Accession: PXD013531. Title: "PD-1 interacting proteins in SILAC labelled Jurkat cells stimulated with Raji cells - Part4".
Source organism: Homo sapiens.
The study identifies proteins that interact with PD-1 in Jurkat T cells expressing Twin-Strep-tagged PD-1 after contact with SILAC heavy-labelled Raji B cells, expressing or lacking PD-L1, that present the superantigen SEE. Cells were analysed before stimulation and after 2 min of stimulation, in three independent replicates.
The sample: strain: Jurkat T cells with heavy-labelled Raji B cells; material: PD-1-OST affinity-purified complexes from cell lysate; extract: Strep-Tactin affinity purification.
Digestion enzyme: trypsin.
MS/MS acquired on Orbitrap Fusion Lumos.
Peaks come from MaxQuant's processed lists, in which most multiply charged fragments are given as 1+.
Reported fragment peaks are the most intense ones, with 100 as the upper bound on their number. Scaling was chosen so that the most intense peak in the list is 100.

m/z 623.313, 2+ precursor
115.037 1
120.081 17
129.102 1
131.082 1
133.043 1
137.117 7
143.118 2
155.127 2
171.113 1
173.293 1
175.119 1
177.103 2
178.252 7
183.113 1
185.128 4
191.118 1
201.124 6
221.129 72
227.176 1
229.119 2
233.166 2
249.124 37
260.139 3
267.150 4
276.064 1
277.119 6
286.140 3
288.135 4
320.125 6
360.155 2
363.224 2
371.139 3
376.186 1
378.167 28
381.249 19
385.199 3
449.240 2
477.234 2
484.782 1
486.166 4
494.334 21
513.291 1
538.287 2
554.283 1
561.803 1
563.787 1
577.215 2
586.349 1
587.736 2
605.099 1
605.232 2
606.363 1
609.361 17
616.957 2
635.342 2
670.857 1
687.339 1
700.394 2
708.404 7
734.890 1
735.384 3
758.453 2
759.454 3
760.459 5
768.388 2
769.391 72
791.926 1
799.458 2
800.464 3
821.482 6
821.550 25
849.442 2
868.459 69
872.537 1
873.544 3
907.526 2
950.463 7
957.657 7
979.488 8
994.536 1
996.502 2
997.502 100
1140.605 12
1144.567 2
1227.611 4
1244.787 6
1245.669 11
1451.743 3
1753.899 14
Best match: TFEVC[Carbamidomethyl]DLPVR[Label:13C(6)15N(4)] (confidence 0.99)
Theoretical neutral mass: 1244.6099 Da
Cleavages seen: 8 of 9
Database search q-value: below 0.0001
Measured neutral mass: 1244.611 Da
Stretches of unproven order: P8-V9
Ion assignments:
* 120.081 = imm(F)
* 133.043 = imm(C(cam))
* 185.128 = y1
* 201.124 = internal-EV-CO
* 221.129 = a2
* 229.119 = internal-EV
* 249.124 = b2
* 276.064 = internal-C[Carbamidomethyl]D
* 277.119 = internal-FE
* 360.155 = b3-H2O
* 376.186 = internal-FEV
* 378.167 = b3
* 381.249 = y3
* 385.199 = y6++
* 449.240 = a4
* 477.234 = b4
* 494.334 = y4
* 563.787 = y9-H2O++
* 609.361 = y5
* 769.391 = y6
* 868.459 = y7
* 979.488 = y8-H2O
* 997.502 = y8
* 1144.567 = y9